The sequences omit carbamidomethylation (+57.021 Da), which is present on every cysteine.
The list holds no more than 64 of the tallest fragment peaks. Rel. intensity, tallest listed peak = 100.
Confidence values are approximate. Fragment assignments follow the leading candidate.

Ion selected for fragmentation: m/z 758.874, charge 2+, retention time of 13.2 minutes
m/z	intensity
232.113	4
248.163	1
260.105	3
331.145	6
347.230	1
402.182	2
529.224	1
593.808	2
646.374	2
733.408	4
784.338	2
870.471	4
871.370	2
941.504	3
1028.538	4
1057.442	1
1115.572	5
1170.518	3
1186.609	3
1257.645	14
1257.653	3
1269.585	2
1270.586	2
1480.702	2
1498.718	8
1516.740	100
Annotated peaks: y2+ 248.163; y3+ 347.230; y6+ 646.374; y7+ 733.408; y8+ 870.471; y9+ 941.504; y10+ 1028.538; y11+ 1115.572; y12+ 1186.609; y12++ 593.808; y13+ 1257.645; b2+ 260.105; b3+ 331.145; b4+ 402.182; b8+ 784.338; b9+ 871.370; b11+ 1057.442; b11++ 529.224; b12+ 1170.518; b13+ 1269.585; a2+ 232.113; p+ 1516.740; b13+ M+1 1270.586
Call: CVAASSAHSGELVTK
Confidence: confident
Alternatives: -
Modifications: only the fixed ones | Theoretical neutral mass: 1515.7351 Da | Share of listed intensity explained: 93% | Bonds covered: 11 of 14 | Taxon: Caulobacter vibrioides | Precursor neutral mass: 1515.733 Da | Order taken from the database: C1-V2, G10-E11, T14-K15

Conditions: The material is from Caulobacter vibrioides NA1000. Conditions of this sample: strain: NA1000; medium: PYE. Proteolysis was carried out with trypsin. The peptides were measured on timsTOF Pro.